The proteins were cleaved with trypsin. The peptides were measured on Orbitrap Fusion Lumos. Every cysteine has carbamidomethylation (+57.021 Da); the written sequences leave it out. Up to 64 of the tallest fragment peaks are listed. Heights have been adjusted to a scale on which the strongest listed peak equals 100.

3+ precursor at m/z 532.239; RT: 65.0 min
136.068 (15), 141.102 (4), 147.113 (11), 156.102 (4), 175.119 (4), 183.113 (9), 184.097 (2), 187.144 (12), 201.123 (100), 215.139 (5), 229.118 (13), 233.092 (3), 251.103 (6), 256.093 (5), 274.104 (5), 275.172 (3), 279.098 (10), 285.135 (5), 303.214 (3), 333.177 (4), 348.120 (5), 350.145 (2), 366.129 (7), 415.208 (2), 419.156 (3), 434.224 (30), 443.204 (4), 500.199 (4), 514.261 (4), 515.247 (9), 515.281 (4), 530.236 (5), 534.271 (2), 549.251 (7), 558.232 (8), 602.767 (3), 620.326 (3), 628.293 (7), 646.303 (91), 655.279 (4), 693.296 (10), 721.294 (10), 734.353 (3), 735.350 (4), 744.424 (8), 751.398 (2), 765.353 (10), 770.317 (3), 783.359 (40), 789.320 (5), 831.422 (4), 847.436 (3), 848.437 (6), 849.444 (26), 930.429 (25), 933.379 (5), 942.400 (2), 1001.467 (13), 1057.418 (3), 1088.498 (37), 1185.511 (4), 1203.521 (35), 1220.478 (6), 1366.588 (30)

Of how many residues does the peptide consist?
Its length is 14 residues.

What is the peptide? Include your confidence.
DLYDSAFHPDTGEK
Confidence: 99%

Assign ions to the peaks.
201.12 (a2); 646.30 (y6); 783.36 (y7); 1088.50 (y10); 1203.52 (y11); 1366.59 (y12); 434.22 (y4); 930.43 (y8); 1001.47 (y9); 229.12 (b2); 147.11 (y1); 765.35 (y7-H2O); 279.10 (internal YD); 549.25 (y5); 366.13 (internal YDS); 628.29 (y6-H2O); 251.10 (internal YD-CO); 256.09 (internal DSA-H2O); 274.10 (internal DSA); 285.14 (internal FH); 348.12 (internal YDS-H2O); 500.20 (internal PDTGE); 443.20 (internal SAFH); 333.18 (y3); 1185.51 (y11-H2O); 350.15 (internal HPD)

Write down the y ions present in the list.
y1, y3, y4, y5, y6, y7, y8, y9, y10, y11 and y12.

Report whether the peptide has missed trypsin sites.
None present.

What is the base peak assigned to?
Ion a2 is the peak at m/z 201.123: the first 2 residues (DL), charge 1+, minus CO.